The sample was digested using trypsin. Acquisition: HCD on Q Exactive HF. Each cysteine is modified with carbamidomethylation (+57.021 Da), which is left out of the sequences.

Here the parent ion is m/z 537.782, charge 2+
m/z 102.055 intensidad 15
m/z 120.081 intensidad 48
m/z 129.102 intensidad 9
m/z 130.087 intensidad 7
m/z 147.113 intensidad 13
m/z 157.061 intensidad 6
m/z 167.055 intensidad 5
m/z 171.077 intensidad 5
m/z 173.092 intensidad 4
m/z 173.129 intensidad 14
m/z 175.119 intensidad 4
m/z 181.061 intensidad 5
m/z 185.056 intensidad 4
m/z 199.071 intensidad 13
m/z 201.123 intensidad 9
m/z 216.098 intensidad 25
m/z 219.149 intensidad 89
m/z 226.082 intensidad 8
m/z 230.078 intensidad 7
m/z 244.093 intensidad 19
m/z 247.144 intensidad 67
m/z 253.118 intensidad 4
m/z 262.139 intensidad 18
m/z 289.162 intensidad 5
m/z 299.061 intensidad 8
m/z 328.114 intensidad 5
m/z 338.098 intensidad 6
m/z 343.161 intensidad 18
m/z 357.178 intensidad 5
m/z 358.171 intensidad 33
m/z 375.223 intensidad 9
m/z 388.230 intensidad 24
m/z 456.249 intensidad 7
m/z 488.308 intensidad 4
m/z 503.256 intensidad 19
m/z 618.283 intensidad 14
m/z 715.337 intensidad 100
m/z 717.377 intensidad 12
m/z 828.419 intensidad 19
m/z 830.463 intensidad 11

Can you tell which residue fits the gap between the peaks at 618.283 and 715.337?
For a gap of 97.054, the match is proline (P), with residue mass 97.053.

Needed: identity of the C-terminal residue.
Arginine (R).

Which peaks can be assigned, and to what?
175.12 -> y1, 289.16 -> y3, 388.23 -> y4, 503.26 -> y5, 618.28 -> y6, 715.34 -> y7, 358.17 -> y7²⁺, 828.42 -> y8, 247.14 -> b2, 219.15 -> a2, 328.11 -> PDD internal, 120.08 -> imm F

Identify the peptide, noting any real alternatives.
FVIPDDVGGR
Confidence: confident

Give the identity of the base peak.
m/z 715.337 is labelled y7, which refers to the last 7 residues (PDDVGGR), charge 1+.